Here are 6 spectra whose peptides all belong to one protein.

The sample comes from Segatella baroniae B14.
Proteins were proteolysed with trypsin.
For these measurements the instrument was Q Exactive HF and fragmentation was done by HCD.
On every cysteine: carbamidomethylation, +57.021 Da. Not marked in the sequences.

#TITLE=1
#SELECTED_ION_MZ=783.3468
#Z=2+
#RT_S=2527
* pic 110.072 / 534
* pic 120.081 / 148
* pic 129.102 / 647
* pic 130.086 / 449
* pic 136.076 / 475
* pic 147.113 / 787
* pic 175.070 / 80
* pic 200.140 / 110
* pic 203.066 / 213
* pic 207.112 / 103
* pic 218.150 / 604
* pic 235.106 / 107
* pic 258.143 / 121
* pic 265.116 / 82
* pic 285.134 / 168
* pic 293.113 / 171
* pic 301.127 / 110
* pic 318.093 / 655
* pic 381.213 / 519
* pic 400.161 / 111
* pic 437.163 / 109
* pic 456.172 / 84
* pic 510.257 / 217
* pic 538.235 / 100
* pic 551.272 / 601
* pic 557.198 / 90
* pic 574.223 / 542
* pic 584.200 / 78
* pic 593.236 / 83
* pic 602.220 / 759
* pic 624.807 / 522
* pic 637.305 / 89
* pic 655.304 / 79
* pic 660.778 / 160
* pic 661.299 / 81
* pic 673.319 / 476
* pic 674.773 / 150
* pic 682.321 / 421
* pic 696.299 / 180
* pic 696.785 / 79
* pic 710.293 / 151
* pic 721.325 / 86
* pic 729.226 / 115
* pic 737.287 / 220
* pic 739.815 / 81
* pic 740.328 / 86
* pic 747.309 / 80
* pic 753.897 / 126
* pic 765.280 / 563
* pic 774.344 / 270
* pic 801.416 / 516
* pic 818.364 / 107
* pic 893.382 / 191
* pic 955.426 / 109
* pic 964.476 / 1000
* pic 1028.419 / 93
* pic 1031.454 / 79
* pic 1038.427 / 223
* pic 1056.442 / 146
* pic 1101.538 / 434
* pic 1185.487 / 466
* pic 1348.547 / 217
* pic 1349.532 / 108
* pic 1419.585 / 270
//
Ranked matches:
  SDDFHYKYEYAK	very strong
Peak identities: 110.072: immonium H, 120.081: immonium F, 129.102: y1-H2O, 130.086: y1-NH3, 136.076: immonium Y, 147.113: y1, 175.070: a2, 200.140: y2-H2O, 203.066: b2, 207.112: internal YA-CO, 218.150: y2, 235.106: internal YA, 265.116: internal YE-CO, 285.134: internal FH, 293.113: internal YE, 318.093: b3, 381.213: y3, 400.161: internal DFH, 510.257: y4, 551.272: y8^2, 574.223: a5, 602.220: b5, 624.807: y9^2, 655.304: y5-H2O, 673.319: y5, 674.773: b10^2, 682.321: y10^2, 710.293: b11^2, 737.287: a6, 765.280: b6, 774.344: p-H2O^2, 801.416: y6, 893.382: b7, 964.476: y7, 1038.427: b8-H2O, 1056.442: b8, 1101.538: y8, 1185.487: b9, 1348.547: b10, 1419.585: b11

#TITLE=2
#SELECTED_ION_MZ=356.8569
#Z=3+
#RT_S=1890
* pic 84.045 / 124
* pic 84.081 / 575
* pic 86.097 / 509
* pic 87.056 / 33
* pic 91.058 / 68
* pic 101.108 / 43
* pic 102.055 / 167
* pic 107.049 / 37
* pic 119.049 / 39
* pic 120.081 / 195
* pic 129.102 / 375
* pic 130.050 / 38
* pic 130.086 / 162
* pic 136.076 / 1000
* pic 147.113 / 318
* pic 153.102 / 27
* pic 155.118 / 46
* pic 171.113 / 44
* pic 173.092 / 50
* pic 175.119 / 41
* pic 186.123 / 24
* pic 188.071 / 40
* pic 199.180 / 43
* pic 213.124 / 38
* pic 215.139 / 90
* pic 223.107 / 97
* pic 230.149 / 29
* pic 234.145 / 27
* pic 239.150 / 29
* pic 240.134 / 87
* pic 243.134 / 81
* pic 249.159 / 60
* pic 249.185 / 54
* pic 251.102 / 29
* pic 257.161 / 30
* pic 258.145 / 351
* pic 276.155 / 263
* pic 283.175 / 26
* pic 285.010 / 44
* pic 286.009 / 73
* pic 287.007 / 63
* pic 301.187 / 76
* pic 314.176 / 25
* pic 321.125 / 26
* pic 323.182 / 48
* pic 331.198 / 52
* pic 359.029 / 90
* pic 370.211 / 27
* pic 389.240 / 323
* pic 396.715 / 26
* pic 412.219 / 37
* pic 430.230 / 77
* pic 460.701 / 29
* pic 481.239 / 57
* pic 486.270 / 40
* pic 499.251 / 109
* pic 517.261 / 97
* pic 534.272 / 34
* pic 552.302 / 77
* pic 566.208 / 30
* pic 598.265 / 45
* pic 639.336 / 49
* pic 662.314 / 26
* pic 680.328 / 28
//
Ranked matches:
  KTAESYIEK	very strong
Peak identities: 84.045: immonium E-H2O, 84.081: immonium K-NH3, 86.097: immonium L/I, 101.108: a1, 102.055: immonium E, 129.102: y1-H2O, 130.086: y1-NH3, 136.076: immonium Y, 147.113: y1, 173.092: internal TA, 213.124: b2-NH3, 215.139: internal IE-CO, 223.107: internal SY-CO, 230.149: b2, 243.134: internal IE, 251.102: internal SY, 258.145: y2-H2O, 276.155: y2, 283.175: b3-H2O, 301.187: b3, 389.240: y3, 412.219: b4-H2O, 430.230: b4, 499.251: b5-H2O, 517.261: b5, 552.302: y4, 639.336: y5, 662.314: b6-H2O, 680.328: b6

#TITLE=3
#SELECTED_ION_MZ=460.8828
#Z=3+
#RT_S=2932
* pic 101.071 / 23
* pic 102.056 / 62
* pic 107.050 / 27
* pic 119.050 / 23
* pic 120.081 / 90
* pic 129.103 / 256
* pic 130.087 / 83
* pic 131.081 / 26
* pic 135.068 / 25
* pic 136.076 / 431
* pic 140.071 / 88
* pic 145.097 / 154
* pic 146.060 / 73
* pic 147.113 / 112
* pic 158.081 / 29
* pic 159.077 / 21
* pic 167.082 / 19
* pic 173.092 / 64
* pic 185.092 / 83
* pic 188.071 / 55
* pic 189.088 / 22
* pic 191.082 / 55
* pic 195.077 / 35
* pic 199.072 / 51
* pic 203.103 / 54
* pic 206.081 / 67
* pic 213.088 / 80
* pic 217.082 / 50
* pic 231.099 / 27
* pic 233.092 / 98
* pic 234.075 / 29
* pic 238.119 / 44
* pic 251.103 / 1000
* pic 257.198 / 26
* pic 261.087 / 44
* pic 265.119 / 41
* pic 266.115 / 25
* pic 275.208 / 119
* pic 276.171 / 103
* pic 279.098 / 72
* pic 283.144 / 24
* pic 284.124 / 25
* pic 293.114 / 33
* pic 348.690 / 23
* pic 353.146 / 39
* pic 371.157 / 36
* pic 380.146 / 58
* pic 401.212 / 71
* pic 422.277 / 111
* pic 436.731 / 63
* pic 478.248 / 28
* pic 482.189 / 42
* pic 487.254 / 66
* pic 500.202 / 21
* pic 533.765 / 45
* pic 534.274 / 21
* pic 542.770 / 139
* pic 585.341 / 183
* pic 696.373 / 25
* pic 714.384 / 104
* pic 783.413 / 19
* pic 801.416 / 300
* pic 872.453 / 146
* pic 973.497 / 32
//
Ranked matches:
  DYETASEYFKK	very strong
Peak identities: 102.056: immonium E, 120.081: immonium F, 129.103: y1-H2O, 130.087: y1-NH3, 131.081: internal AS-CO, 136.076: immonium Y, 145.097: internal TA-CO, 147.113: y1, 159.077: internal AS, 173.092: internal TA, 189.088: internal SE-CO, 199.072: internal SE-H2O, 203.103: internal ET-CO, 213.088: internal ET-H2O, 217.082: internal SE, 231.099: internal ET, 251.103: a2, 257.198: y2-H2O, 261.087: b2-H2O, 265.119: internal YE-CO, 275.208: y2, 276.171: internal FK, 279.098: b2, 293.114: internal YE, 348.690: y5-H2O^2, 380.146: a3, 401.212: y6^2, 422.277: y3, 436.731: y7^2, 478.248: y8-H2O^2, 487.254: y8^2, 542.770: y9-H2O^2, 585.341: y4, 696.373: y5-H2O, 714.384: y5, 783.413: y6-H2O, 801.416: y6, 872.453: y7, 973.497: y8

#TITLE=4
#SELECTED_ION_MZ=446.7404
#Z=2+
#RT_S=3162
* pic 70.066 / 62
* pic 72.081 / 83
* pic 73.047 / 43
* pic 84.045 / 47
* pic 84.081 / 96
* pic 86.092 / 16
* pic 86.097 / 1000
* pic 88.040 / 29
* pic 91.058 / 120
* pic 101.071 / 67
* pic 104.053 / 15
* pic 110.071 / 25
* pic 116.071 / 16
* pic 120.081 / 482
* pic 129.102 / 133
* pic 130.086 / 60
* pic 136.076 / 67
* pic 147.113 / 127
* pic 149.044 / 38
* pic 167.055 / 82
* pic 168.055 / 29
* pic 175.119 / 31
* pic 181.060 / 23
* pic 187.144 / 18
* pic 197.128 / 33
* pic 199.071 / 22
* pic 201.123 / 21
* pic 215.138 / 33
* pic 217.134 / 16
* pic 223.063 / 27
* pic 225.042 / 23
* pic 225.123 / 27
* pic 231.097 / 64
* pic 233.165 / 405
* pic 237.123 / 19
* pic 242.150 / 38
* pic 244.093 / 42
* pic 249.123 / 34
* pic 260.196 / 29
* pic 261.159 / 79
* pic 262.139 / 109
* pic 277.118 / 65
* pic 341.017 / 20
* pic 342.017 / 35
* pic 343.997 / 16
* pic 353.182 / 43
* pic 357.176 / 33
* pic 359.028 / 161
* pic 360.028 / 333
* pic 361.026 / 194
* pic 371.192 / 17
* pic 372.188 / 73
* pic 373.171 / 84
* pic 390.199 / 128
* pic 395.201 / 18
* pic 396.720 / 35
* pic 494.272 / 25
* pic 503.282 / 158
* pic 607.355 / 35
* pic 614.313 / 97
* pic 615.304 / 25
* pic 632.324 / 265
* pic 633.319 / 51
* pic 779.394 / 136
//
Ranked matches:
  LFELQDK	very strong
Peak identities: 84.045: immonium E-H2O, 84.081: immonium K-NH3, 86.097: immonium L/I, 88.040: immonium D, 101.071: immonium Q, 120.081: immonium F, 129.102: y1-H2O, 130.086: y1-NH3, 147.113: y1, 233.165: a2, 242.150: internal LQ, 244.093: internal QD, 249.123: internal FE-CO, 261.159: b2, 262.139: y2, 277.118: internal FE, 353.182: internal ELQ-H2O, 357.176: internal LQD, 371.192: internal ELQ, 372.188: b3-H2O, 373.171: y3-NH3, 390.199: b3, 503.282: b4, 614.313: b5-NH3, 632.324: y5, 779.394: y6

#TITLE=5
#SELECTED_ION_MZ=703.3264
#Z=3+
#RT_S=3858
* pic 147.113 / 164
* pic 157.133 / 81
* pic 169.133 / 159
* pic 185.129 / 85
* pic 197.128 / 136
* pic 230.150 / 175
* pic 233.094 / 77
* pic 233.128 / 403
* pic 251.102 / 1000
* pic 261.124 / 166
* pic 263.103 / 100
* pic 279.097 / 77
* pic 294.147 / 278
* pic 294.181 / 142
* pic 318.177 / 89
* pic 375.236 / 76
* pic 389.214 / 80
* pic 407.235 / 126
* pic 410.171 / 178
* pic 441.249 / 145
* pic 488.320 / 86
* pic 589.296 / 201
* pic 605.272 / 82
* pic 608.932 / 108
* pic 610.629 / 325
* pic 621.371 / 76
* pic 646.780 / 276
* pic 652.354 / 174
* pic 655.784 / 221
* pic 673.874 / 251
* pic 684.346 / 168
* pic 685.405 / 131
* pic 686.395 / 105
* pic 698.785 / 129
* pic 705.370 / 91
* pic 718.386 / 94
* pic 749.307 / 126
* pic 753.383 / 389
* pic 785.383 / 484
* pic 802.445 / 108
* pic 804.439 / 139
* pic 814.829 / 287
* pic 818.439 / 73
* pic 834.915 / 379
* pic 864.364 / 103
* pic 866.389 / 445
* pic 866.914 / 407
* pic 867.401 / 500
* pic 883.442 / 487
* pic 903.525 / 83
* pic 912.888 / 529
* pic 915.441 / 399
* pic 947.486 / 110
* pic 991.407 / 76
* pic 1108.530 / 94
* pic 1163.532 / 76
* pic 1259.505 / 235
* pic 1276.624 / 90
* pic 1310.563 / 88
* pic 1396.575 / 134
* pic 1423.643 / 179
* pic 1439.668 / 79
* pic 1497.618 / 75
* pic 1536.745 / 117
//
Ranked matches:
  DYPYSDNREEFATLIM(ox)K	very strong
Peak identities: 147.113: y1, 230.150: y2-CH4SO, 251.102: a2, 279.097: b2, 294.147: y2, 407.235: y3, 610.629: y15^3, 621.371: y5, 652.354: y11-CH4SO^2, 684.346: y11^2, 753.383: y13-CH4SO^2, 785.383: y13^2, 834.915: y14-CH4SO^2, 866.914: y14^2, 883.442: y15-CH4SO^2, 915.441: y15^2

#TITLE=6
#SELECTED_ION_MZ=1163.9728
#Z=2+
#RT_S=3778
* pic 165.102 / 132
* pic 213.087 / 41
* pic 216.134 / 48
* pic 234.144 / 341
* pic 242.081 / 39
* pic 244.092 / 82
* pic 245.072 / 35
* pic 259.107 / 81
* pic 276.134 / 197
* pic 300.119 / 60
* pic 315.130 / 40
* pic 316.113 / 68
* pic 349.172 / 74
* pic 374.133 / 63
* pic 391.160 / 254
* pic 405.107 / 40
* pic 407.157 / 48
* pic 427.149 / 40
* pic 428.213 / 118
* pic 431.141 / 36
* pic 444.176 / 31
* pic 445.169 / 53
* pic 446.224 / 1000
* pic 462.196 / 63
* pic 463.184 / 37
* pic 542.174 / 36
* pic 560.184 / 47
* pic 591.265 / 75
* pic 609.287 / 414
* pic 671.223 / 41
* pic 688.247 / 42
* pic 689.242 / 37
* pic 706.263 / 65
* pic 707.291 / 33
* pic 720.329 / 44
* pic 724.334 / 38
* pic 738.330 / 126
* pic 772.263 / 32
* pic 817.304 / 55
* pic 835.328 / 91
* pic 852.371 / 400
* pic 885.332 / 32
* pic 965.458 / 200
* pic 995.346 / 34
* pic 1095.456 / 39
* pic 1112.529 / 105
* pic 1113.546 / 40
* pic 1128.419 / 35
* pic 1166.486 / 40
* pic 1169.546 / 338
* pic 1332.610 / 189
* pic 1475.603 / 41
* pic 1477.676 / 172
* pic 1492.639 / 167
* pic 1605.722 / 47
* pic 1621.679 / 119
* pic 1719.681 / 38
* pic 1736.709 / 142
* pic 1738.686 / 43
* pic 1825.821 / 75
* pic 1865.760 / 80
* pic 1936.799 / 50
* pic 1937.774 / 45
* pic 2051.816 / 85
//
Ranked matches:
  FQDAEDECYGFINEYPDSK	very strong
Peak identities: 213.087: internal PD, 216.134: y2-H2O, 234.144: y2, 244.092: internal QD, 259.107: b2-NH3, 276.134: b2, 300.119: internal PDS, 315.130: internal QDA, 316.113: internal DAE, 349.172: y3, 374.133: b3-NH3, 391.160: b3, 405.107: internal DEC, 407.157: internal NEY, 428.213: y4-H2O, 431.141: internal DAED, 445.169: b4-NH3, 446.224: y4, 462.196: b4, 463.184: internal YPDS, 609.287: y5, 689.242: b6-NH3, 706.263: b6, 738.330: y6, 817.304: b7-H2O, 852.371: y7, 965.458: y8, 995.346: b8, 1112.529: y9, 1169.546: y10, 1332.610: y11, 1492.639: y12, 1621.679: y13, 1719.681: y14-NH3, 1736.709: y14, 1865.760: y15, 1936.799: y16, 2051.816: y17

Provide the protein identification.
Outer membrane assembly lipoprotein YfiO (yfiO, D8DYB0).

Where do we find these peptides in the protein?
SDDFHYKYEYAK (28-39), DYETASEYFKK (83-93), LFELQDK (156-162), DYPYSDNREEFATLIMK (204-220), FQDAEDECYGFINEYPDSK (238-256), KTAESYIEK (259-267).

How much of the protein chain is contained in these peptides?
The covered part amounts to 75 of 281 residues (27%).